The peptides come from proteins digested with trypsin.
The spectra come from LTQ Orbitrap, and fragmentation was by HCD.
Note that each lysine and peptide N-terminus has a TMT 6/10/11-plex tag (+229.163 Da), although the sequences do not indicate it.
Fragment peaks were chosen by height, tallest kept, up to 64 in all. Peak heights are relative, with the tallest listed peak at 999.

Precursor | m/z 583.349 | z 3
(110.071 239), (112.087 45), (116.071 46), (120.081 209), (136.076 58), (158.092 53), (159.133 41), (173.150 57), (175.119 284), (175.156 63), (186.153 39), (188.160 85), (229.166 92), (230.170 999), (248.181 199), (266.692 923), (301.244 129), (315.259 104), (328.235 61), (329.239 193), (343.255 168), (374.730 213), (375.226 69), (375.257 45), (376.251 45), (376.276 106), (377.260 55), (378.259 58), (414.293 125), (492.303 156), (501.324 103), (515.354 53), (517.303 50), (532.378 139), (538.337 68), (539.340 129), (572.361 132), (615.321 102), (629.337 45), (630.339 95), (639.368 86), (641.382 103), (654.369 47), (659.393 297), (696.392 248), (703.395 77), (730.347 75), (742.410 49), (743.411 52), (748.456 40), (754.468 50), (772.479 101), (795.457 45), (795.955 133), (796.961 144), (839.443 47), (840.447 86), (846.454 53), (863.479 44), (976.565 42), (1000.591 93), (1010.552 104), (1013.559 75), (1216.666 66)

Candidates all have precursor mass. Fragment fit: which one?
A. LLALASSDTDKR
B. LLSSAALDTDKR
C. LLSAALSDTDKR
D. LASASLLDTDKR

It's D: LASASLLDTDKR.

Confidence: confident
Assigned peaks: [(175.119, "y1"), (532.378, "y2"), (266.692, "y2 2+"), (748.456, "y4"), (374.730, "y4 2+"), (863.479, "y5"), (976.565, "y6"), (703.395, "y11 2+"), (343.255, "b1"), (414.293, "b2"), (501.324, "b3"), (572.361, "b4"), (659.393, "b5"), (772.479, "b6"), (1000.591, "b8"), (1216.666, "b10"), (158.092, "y1-NH3"), (515.354, "y2-NH3"), (846.454, "y5-NH3"), (641.382, "b5-H2O"), (754.468, "b6-H2O"), (315.259, "a1"), (112.087, "immonium R-NH3"), (230.170, "intact tag")]